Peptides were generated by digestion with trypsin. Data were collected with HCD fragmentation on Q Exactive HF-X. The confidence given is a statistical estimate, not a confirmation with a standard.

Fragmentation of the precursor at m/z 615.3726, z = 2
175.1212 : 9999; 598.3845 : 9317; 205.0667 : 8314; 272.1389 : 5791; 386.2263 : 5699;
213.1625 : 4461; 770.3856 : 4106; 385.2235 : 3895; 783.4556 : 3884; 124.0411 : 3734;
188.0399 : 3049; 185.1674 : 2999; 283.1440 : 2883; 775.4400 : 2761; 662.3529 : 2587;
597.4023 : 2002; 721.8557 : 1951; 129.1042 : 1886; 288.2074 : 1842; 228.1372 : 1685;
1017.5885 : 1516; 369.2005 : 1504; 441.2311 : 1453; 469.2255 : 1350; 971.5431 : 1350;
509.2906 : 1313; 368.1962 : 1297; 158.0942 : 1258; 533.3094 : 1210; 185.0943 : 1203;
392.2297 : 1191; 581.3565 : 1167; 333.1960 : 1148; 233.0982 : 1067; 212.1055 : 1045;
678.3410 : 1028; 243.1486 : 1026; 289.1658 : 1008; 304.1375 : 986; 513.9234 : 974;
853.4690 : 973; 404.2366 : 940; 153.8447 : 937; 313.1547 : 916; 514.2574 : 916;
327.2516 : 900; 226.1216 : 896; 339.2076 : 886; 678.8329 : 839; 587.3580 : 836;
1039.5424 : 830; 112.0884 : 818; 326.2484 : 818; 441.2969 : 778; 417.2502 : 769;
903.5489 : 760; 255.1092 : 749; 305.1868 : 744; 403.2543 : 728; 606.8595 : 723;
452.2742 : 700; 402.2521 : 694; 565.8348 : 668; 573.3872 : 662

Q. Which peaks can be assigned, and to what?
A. imm(R-NH3) 112.0884 | y(1)-NH3 158.0942 | y(1) 175.1212 | a(2) 185.1674 | b(2) 213.1625 | y(8)²⁺ 452.2742 | y(9)²⁺ 509.2906 | y(5) 533.3094 | y(10)²⁺ 565.8348 | precursor-NH3²⁺ 606.8595 | y(6) 662.3529 | y(7) 775.4400 | y(8) 903.5489 | y(9) 1017.5885

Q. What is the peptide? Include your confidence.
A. VLNKLEGITSR
Est. probability: 0.99
Competing matches: none